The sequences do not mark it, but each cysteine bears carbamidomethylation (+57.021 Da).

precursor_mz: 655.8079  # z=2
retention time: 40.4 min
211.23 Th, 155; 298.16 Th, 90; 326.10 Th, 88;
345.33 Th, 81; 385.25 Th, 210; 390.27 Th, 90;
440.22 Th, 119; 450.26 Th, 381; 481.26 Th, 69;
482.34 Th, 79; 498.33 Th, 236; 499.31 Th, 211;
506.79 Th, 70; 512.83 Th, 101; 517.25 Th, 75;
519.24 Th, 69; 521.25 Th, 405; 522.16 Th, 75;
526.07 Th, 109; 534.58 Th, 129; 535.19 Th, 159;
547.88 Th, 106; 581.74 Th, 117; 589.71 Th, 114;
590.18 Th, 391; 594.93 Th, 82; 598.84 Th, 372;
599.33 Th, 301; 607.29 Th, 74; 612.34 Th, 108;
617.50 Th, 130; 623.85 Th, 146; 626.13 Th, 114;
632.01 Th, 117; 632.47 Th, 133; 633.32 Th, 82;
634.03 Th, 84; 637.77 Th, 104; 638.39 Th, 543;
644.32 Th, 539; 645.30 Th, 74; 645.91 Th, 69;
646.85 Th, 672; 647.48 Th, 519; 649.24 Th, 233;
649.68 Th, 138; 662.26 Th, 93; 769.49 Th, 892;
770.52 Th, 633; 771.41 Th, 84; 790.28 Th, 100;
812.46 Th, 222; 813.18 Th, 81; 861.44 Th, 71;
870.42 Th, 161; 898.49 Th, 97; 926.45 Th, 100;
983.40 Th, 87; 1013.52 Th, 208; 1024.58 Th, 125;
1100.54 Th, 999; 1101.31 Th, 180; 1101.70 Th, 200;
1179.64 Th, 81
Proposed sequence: PISSNYQAGMSR
Estimated confidence: secure
Next best: nothing close
Mods: none
Calculated mass: 1309.6085 Da
Precursor mass error: -5.5 ppm
Explained intensity: 38%
Protein: CHK kinase-like domain-containing protein (AB1Y20_002776, A0AB34JC41)
Location: 35-46
Species: Prymnesium parvum
Peak annotations:
b2	211.23
b3	298.16
b4	385.25
y4	450.26
b5-H2O	481.26
b5-NH3	482.34
b5	499.31
y5	521.25
y5 iso1	522.16
y11 2+	607.29
b6-H2O	644.32
precursor-H2O 2+	646.85
y6	649.24
b6	662.26
y7	812.46
b8	861.44
y8	926.45
y9	1013.52
y10	1100.54

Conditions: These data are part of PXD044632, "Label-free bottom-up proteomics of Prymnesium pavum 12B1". Sample origin: Prymnesium parvum. Experimental condition: strain: 12B1; material: lyophilized cell pellet; extract: tryptic peptides (urea/SDS lysate). The digest was prepared with trypsin. Spectra were recorded on Orbitrap Fusion using CID fragmentation. The fragment scans are low resolution (about ±0.5 m/z).